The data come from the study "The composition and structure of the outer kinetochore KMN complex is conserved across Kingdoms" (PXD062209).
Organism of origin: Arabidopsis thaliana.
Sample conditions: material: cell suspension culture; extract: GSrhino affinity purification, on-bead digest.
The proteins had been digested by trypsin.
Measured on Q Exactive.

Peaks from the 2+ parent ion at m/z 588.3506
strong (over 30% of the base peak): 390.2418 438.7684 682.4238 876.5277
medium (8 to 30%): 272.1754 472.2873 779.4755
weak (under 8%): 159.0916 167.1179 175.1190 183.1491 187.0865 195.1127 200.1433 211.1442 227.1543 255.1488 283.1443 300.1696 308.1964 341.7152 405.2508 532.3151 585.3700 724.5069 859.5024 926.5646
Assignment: WIPPPLPVTR (99%)
Mods: none | Formula: C58H90N14O12 | Calculated mass: 1174.6863 Da | Explained intensity: 94% | Bond coverage: 6 of 9 | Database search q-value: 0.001 | Observed mass: 1174.687 Da
Annotated peaks:
159.09 → immonium W
167.12 → internal PP-CO
175.12 → y1
183.15 → internal IP-CO
195.11 → internal PP
211.14 → internal IP
272.18 → a2
300.17 → b2
308.20 → internal IPP
341.72 → y6++
390.24 → y7++
405.25 → internal IPPP
438.77 → y8++
472.29 → y4
585.37 → y5
682.42 → y6
779.48 → y7
859.50 → y8-NH3
876.53 → y8